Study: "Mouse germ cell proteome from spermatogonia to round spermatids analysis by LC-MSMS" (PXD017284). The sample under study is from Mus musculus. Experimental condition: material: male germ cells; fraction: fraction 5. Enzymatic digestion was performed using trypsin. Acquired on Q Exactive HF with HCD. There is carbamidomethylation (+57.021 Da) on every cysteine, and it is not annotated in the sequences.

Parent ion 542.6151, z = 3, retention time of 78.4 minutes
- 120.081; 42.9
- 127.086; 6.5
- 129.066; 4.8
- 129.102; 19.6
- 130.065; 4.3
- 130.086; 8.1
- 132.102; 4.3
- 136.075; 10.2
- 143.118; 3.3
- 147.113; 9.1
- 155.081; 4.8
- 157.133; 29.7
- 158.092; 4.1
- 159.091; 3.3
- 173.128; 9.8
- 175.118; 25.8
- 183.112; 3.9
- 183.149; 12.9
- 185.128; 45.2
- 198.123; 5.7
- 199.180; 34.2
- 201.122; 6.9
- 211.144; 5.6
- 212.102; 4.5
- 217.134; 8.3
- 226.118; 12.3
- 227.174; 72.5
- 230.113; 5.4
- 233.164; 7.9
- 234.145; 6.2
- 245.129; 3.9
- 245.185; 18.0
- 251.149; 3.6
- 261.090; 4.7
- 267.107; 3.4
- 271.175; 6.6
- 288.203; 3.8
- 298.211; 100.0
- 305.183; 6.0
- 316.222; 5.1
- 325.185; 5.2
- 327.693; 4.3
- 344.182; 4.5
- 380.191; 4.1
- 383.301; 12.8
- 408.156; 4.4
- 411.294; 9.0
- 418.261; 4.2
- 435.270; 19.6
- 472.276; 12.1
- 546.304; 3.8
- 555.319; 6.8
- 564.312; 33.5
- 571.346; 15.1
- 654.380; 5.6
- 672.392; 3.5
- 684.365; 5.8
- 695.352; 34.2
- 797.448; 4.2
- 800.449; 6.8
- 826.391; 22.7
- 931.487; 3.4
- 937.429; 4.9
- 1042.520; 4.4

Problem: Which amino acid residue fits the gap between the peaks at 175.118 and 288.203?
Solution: The residue matching the gap of 113.085 is leucine or isoleucine (L/I), residue mass 113.084.

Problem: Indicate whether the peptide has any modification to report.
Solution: None.

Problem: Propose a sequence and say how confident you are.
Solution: KTELVTQMMEFIR
Estimated probability: 99%
Alternative assignments: none

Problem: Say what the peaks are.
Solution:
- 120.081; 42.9 Imm-F
- 127.086; 6.5 ?
- 129.066; 4.8 ?
- 129.102; 19.6 ?
- 130.065; 4.3 ?
- 130.086; 8.1 ?
- 132.102; 4.3 ?
- 136.075; 10.2 ?
- 143.118; 3.3 ?
- 147.113; 9.1 ?
- 155.081; 4.8 ?
- 157.133; 29.7 ?
- 158.092; 4.1 y1-NH3
- 159.091; 3.3 ?
- 173.128; 9.8 ?
- 175.118; 25.8 y1
- 183.112; 3.9 ?
- 183.149; 12.9 ?
- 185.128; 45.2 ?
- 198.123; 5.7 ?
- 199.180; 34.2 ?
- 201.122; 6.9 ?
- 211.144; 5.6 ?
- 212.102; 4.5 ?
- 217.134; 8.3 ?
- 226.118; 12.3 ?
- 227.174; 72.5 ?
- 230.113; 5.4 ?
- 233.164; 7.9 ?
- 234.145; 6.2 ?
- 245.129; 3.9 ?
- 245.185; 18.0 ?
- 251.149; 3.6 ?
- 261.090; 4.7 ?
- 267.107; 3.4 ?
- 271.175; 6.6 y2-NH3
- 288.203; 3.8 y2
- 298.211; 100.0 ?
- 305.183; 6.0 ?
- 316.222; 5.1 ?
- 325.185; 5.2 ?
- 327.693; 4.3 b6-H2O++
- 344.182; 4.5 internal TEL
- 380.191; 4.1 ?
- 383.301; 12.8 ?
- 408.156; 4.4 internal MEF
- 411.294; 9.0 ?
- 418.261; 4.2 ?
- 435.270; 19.6 y3
- 472.276; 12.1 b4
- 546.304; 3.8 y4-H2O
- 555.319; 6.8 ?
- 564.312; 33.5 y4
- 571.346; 15.1 b5
- 654.380; 5.6 b6-H2O
- 672.392; 3.5 b6
- 684.365; 5.8 ?
- 695.352; 34.2 y5
- 797.448; 4.2 ?
- 800.449; 6.8 b7
- 826.391; 22.7 y6
- 931.487; 3.4 b8
- 937.429; 4.9 y7-NH3
- 1042.520; 4.4 ?

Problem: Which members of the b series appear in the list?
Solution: b4, b5, b6, b7 and b8.

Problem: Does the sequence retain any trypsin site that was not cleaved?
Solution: The sequence shows 1: after K1.

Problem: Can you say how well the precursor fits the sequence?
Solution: The deviation from the calculated m/z of 542.6178 is -5.0 ppm.

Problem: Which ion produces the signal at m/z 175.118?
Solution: mz=175.118; ion=y1; description=the last residue (R), charge 1+